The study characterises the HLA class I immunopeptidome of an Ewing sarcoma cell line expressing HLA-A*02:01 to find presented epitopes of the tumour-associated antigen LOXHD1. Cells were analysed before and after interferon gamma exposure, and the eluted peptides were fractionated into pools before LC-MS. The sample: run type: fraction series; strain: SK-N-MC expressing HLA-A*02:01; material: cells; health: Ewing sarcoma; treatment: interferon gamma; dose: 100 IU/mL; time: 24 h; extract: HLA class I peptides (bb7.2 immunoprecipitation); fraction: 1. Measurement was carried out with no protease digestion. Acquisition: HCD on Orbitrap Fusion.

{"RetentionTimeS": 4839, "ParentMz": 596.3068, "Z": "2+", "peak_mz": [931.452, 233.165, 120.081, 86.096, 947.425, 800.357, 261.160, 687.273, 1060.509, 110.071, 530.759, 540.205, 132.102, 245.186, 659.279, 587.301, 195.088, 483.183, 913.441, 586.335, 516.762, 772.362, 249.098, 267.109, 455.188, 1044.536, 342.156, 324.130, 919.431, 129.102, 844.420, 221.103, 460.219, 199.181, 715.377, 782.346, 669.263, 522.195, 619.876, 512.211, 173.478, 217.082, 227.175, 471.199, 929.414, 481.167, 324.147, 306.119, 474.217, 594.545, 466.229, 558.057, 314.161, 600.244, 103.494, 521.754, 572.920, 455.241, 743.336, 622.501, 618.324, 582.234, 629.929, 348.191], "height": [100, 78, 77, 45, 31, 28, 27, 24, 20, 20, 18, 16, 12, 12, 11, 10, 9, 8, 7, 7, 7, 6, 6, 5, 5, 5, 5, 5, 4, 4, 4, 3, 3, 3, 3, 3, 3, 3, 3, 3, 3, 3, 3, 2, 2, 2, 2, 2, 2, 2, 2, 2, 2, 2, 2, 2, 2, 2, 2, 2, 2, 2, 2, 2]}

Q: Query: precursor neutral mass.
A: M = (m/z − 1.00728) × 2 = 1190.599 Da.

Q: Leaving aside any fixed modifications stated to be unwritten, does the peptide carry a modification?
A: No.

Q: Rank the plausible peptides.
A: FISEEHGFLL (99%)

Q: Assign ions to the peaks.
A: 931.452 = y8 | 233.165 = a2 | 120.081 = imm(F) | 86.096 = imm(L/I) | 947.425 = b8 | 800.357 = b7 | 261.160 = b2 | 1060.509 = b9 | 110.071 = imm(H) | 530.759 = b9²⁺ | 132.102 = y1 | 245.186 = y2 | 587.301 = parent-H2O²⁺ | 195.088 = HG internal | 483.183 = SEEH internal | 913.441 = y8-H2O | 586.335 = y5 | 772.362 = a7 | 249.098 = EH-H2O internal | 267.109 = EH internal | 1044.536 = y9 | 342.156 = HGF internal | 324.130 = EHG internal | 919.431 = a8 | 844.420 = y7 | 715.377 = y6 | 782.346 = b7-H2O | 217.082 = SE internal | 227.175 = y2-H2O | 471.199 = EHGF internal | 929.414 = b8-H2O | 306.119 = EHG-H2O internal | 474.217 = b8²⁺ | 466.229 = y8²⁺ | 521.754 = b9-H2O²⁺ | 455.241 = HGFL internal | 743.336 = b6 | 348.191 = b3

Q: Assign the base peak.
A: You are looking at y8 at m/z 931.452, which corresponds to the last 8 residues (SEEHGFLL), charge 1+.